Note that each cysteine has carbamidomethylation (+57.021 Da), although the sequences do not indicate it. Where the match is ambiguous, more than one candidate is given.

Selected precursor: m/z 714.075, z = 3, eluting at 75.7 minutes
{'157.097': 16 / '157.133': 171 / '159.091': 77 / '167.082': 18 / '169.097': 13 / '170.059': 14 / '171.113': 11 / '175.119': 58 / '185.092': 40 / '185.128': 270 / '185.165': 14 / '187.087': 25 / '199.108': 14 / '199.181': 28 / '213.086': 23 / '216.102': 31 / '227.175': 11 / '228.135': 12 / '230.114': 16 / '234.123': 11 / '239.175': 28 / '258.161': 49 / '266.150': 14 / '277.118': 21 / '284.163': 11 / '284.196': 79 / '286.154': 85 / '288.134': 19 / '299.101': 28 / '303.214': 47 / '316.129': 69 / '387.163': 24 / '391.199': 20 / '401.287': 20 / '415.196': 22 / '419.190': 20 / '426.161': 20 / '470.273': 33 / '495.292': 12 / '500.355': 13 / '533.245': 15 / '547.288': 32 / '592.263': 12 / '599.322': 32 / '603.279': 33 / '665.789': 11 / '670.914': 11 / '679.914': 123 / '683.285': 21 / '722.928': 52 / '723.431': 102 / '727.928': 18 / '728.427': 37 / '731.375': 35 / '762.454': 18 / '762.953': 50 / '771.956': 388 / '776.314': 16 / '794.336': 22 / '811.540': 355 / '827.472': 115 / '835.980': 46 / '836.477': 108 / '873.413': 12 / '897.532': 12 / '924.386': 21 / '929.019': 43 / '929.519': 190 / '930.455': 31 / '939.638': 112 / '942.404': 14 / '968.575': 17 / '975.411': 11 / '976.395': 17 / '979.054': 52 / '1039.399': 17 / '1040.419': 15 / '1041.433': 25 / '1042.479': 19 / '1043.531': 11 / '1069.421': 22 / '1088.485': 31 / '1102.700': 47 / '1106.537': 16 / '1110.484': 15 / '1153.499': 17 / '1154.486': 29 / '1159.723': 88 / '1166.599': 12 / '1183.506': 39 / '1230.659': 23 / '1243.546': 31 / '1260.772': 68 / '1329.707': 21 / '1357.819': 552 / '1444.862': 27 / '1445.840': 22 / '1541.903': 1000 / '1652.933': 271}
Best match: ALVWEPSPTGYKPTLVLLR (confidence 99%)
Modified residues: none
Molecular formula: C102H162N24O26
Monoisotopic mass: 2139.2092 Da
Share of listed intensity explained: 67%
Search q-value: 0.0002
Specificity: one end was not made by the enzyme
Labelled peaks: internal PS-CO = 157.097; a2+ = 157.133; immonium W = 159.091; internal PS-H2O = 167.082; internal PT-CO = 171.113; y1+ = 175.119; internal PS = 185.092; b2+ = 185.128; internal PT = 199.108; internal LL-CO = 199.181; internal LL = 227.175; internal VW-CO = 258.161; b3+ = 284.196; internal VW = 286.154; internal WE-CO = 288.134; internal WE = 316.129; y3+ = 401.287; internal VWE = 415.196; internal PTGY = 419.190; b4+ = 470.273; y4+ = 500.355; internal PTGYK = 547.288; b5+ = 599.322; internal PSPTGY = 603.279; y13++ = 722.928; y14-H2O++ = 762.454; y14-NH3++ = 762.953; y7+ = 811.540; y15-NH3++ = 827.472; y15++ = 835.980; y16++ = 929.019; y8+ = 939.638; y9+ = 1102.700; y10+ = 1159.723; y11+ = 1260.772; y12+ = 1357.819; y13+ = 1444.862; y14+ = 1541.903; y15-H2O+ = 1652.933

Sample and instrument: The sample originates from Sordaria macrospora. Recorded for this sample: strain: R19027 (wild type); genotype: wild type; genome: PRJNA391581; material: mycelium; time: 7 days; medium: BMM liquid medium; method: trypsin digestion, pH 8. The protease used was trypsin.